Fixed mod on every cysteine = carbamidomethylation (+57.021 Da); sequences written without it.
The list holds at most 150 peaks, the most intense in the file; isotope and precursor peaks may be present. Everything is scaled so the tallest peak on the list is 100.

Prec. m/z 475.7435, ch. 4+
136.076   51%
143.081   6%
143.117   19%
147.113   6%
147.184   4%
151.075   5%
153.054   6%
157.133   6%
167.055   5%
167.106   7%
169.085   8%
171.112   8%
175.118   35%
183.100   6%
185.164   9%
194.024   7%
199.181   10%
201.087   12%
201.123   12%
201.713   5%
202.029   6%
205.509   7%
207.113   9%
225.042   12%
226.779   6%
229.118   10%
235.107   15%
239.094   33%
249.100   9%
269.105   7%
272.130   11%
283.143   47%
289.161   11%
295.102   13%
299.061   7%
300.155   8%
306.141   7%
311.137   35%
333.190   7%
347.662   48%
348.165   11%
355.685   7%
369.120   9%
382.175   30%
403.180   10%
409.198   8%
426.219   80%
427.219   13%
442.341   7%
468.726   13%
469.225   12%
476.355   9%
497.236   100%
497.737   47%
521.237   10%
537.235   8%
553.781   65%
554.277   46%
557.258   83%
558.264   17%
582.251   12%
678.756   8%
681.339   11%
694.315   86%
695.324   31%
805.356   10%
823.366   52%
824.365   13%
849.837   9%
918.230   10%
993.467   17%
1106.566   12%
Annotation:
136.076 → imm Y
143.081 → internal AA
143.117 → internal LG-CO
171.112 → internal LG
175.118 → y1
201.087 → internal AE
201.123 → internal EV-CO
207.113 → internal YA-CO
229.118 → internal EV
235.107 → internal YA
269.105 → internal HM
272.130 → y2-NH3
283.143 → a2
289.161 → y2
300.155 → internal AEV
306.141 → internal YAA
311.137 → b2
347.662 → y5++
348.165 → y5++ M+1
382.175 → b3
403.180 → y6-H2O++
409.198 → y3-NH3
426.219 → y3
427.219 → y3 M+1
468.726 → y7++
469.225 → y7++ M+1
497.236 → y8++
497.737 → y8++ M+1
553.781 → y9++
557.258 → y4
558.264 → y4 M+1
582.251 → b5
694.315 → y5
695.324 → y5 M+1
805.356 → y6-H2O
823.366 → y6
824.365 → y6 M+1
993.467 → y8
Best candidate: FYAAEVILGLEHMHNR
Match probability: 0.99
Other possibilities: none found
Modifications: none
Precursor error: -0.7 ppm
Matched intensity: 76%
Protein match: G protein-coupled receptor kinase (MEDL_19273, A0A8S3R882)
Protein positions: 23-38
Order not fixed by the main ion series: F1-Y2, A4-E5, V6-I7

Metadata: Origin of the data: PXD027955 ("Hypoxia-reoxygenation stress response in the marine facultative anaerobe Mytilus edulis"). This sample is of Mytilus edulis origin. Conditions of this sample: material: digestive gland mitochondria; extract: phosphoprotein enrichment; treatment: hypoxia-reoxygenation (10 min anoxia, 15 min reoxygenation). The sample was digested using trypsin. Mass spectrometer used: Q Exactive.